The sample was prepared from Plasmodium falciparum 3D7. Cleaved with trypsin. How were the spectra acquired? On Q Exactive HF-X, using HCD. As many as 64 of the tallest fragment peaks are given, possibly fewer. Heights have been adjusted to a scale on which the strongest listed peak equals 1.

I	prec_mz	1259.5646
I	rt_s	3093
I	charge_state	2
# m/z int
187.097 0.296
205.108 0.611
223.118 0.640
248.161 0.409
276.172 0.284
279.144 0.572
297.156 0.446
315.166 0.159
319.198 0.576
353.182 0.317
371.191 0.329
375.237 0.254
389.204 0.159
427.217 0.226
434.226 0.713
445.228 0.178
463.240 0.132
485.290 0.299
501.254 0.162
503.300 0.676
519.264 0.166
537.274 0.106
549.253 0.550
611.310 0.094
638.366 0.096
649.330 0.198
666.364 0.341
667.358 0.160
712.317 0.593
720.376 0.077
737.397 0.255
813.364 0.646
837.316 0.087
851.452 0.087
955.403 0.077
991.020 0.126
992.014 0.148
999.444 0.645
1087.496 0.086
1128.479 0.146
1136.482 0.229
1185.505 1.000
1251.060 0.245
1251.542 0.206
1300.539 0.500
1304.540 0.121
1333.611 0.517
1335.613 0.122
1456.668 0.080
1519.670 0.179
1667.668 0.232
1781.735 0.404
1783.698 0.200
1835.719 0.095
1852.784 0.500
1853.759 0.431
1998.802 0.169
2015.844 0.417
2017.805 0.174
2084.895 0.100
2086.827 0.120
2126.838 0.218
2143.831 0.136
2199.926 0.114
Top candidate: VFKQYAND(-h2o)NGVDGEWTYDDATK - 80%
Ions assigned:
- 248.161: y2
- 319.198: y3
- 434.226: y4
- 549.253: y5
- 712.317: y6
- 813.364: y7
- 999.444: y8
- 1128.479: y9
- 1185.505: y10
- 1300.539: y11
- 1667.668: y15
- 1781.735: y16
- 1852.784: y17
- 2015.844: y18
- 1136.482: y20(2+)
- 375.237: b3
- 503.300: b4
- 666.364: b5
- 737.397: b6
- 851.452: b7
- 1333.611: b12
- 1519.670: b14
- 2084.895: b18
- 2199.926: b19
- 1835.719: y17-NH3
- 1998.802: y18-NH3
- 2126.838: y19-NH3
- 485.290: b4-H2O
- 649.330: b5-NH3
- 720.376: b6-NH3
- 638.366: a5
- 1251.060: p-NH3(2+)
- 276.172: int. FK